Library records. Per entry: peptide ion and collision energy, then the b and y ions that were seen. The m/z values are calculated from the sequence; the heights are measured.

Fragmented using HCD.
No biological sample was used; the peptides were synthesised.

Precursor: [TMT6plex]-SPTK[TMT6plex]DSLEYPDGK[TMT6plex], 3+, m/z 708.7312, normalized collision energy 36
317.202; 30 b1
323.192; 14 y4^2
376.276; 11 y1
404.724; 2 y5^2
433.297; 84 y2
436.784; 5 b4^2
494.297; 61 b5^2
537.813; 20 b6^2
548.324; 16 y3
594.355; 23 b7^2
645.377; 100 y4
658.877; 84 b8^2
740.408; 41 b9^2
788.935; 2 b10^2
805.445; 2 y10^2
808.440; 27 y5
846.448; 23 b11^2
904.496; 27 y12^2
937.483; 11 y6
987.588; 5 b5
1050.567; 5 y7
1074.620; 2 b6
1137.599; 18 y8
1187.704; 2 b7
1252.626; 2 y9
1316.746; 11 b8
1479.810; 5 b9

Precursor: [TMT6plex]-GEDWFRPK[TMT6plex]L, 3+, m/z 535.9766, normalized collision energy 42
132.102; 1 y1
287.192; 5 b1
293.710; 2 y3^2
371.760; 2 y4^2
416.234; 16 b2
445.295; 3 y5^2
489.360; 14 y2
510.759; 9 b6^2
531.261; 100 b3
538.334; 40 y6^2
586.413; 61 y3
595.848; 4 y7^2
660.369; 3 y8^2
717.341; 24 b4
864.409; 8 b5

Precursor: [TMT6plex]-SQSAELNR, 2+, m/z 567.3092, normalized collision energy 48
175.119; 100 y1
289.162; 12 y2
317.202; 20 b1
402.246; 10 y3
445.261; 21 b2
531.289; 3 y4
532.293; 25 b3
602.326; 3 y5
603.330; 17 b4
689.358; 3 y6
732.373; 15 b5

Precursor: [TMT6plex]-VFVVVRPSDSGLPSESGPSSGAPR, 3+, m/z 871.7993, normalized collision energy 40
172.108; 3 y3^2
175.119; 23 y1
272.172; 29 y2
329.239; 59 b1
343.209; 7 y3
400.230; 13 y4
465.310; 21 b6^2
476.307; 46 b2
487.262; 11 y5
557.353; 3 b8^2
564.768; 4 y12^2
574.294; 6 y6
575.375; 73 b3
614.866; 67 b9^2
658.382; 5 b10^2
671.347; 18 y7
674.444; 73 b4
686.893; 21 b11^2
728.369; 26 y8
743.435; 43 b12^2
773.512; 32 b5
791.961; 6 b13^2
815.401; 60 y9
835.477; 12 b14^2
899.999; 17 b15^2
920.943; 4 y19^2
943.515; 12 b16^2
944.443; 17 y10
970.477; 5 y20^2
972.025; 18 b17^2
1020.011; 6 y21^2
1031.475; 31 y11
1064.068; 3 b19^2
1069.545; 11 y22^2
1128.528; 100 y12
1136.095; 5 b21^2
1143.080; 31 y23^2
1171.613; 2 b22^2
1220.140; 9 b23^2
1241.612; 8 y13
1298.634; 14 y14
1315.757; 2 b10
1372.779; 6 b11
1385.666; 64 y15
1485.863; 7 b12
1500.693; 4 y16
1587.724; 3 y17
1684.777; 27 y18

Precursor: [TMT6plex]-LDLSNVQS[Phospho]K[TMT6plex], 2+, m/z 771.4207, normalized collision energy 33
343.254; 35 b1
376.276; 62 y1
458.281; 100 b2
543.274; 6 y2
571.365; 25 b3
658.397; 17 b4
772.440; 31 b5
871.509; 26 b6
971.476; 3 y6
999.567; 13 b7
1084.560; 6 y7
1199.587; 4 y8

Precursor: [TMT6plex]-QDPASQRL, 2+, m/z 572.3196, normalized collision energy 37
132.102; 1 y1
288.203; 2 y2
358.229; 11 b1
416.262; 2 y3
473.256; 100 b2
506.772; 8 b7^2
570.308; 2 b3
641.346; 14 b4
671.383; 93 y6
728.378; 7 b5
786.410; 4 y7
856.436; 4 b6

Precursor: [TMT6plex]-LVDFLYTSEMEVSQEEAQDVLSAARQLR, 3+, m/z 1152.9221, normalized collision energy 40
175.119; 52 y1
288.203; 4 y2
343.254; 66 b1
416.262; 15 y3
442.323; 24 b2
457.780; 5 y8^2
507.314; 41 y9^2
557.350; 100 b3
664.376; 9 y12^2
704.418; 54 b4
714.437; 5 y6
728.897; 10 y13^2
801.469; 6 y7
817.502; 75 b5
950.498; 10 y17^2
980.565; 35 b6
1013.621; 17 y9
1081.613; 13 b7
1128.648; 5 y10
1168.645; 8 b8
1256.707; 6 y11
1297.688; 14 b9
1320.632; 6 y23^2
1557.771; 7 b11

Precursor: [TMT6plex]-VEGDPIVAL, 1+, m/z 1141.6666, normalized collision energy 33
329.239; 9 b1
458.281; 13 b2
512.344; 2 y5
515.303; 5 b3
630.330; 100 b4
727.382; 8 b5
840.466; 23 b6
939.535; 17 b7
1010.572; 8 b8

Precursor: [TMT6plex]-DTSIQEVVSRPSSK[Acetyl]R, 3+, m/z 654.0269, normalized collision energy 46
175.119; 60 y1
308.674; 1 y5^2
345.197; 35 b1
432.257; 6 y3
446.245; 32 b2
519.289; 9 y4
529.309; 6 y9^2
533.277; 100 b3
616.341; 37 y5
646.361; 36 b4
714.402; 2 y12^2
774.419; 23 b5
903.462; 13 b6
1002.531; 2 b7

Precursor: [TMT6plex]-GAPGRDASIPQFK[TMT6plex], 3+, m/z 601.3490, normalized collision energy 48
120.081; 18 imm(F)
287.192; 38 b1
334.706; 10 b5^2
358.229; 100 b2
376.276; 58 y1
392.219; 28 b6^2
427.738; 5 b7^2
455.282; 4 b3
471.254; 18 b8^2
512.303; 21 b4
523.344; 46 y2
527.796; 4 b9^2
576.322; 5 b10^2
640.351; 3 b11^2
651.403; 22 y3
668.404; 3 b5
748.456; 34 y4
783.431; 5 b6
854.468; 3 b7
941.500; 6 b8

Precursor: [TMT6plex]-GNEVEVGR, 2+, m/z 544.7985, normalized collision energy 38
175.119; 54 y1
232.140; 9 y2
287.192; 10 b1
331.209; 70 y3
401.235; 9 b2
460.251; 7 y4
530.277; 74 b3
559.320; 27 y5
629.346; 39 b4
688.362; 5 y6
758.388; 100 b5
802.405; 5 y7
857.457; 16 b6
914.478; 19 b7

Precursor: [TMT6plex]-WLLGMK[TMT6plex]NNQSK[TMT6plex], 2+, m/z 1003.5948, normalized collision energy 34
376.276; 100 y1
416.250; 95 b1
463.308; 34 y2
529.334; 90 b2
588.859; 11 y6^2
591.366; 19 y3
642.418; 62 b3
654.379; 10 y7^2
682.890; 28 y8^2
699.439; 25 b4
705.409; 18 y4
739.432; 25 y9^2
772.445; 21 b9^2
795.974; 49 y10^2
819.452; 36 y5
830.480; 18 b5
1176.710; 18 y6
1187.738; 14 b6
1301.780; 12 b7
1364.772; 47 y8
1415.823; 11 b8
1477.856; 19 y9
1590.940; 15 y10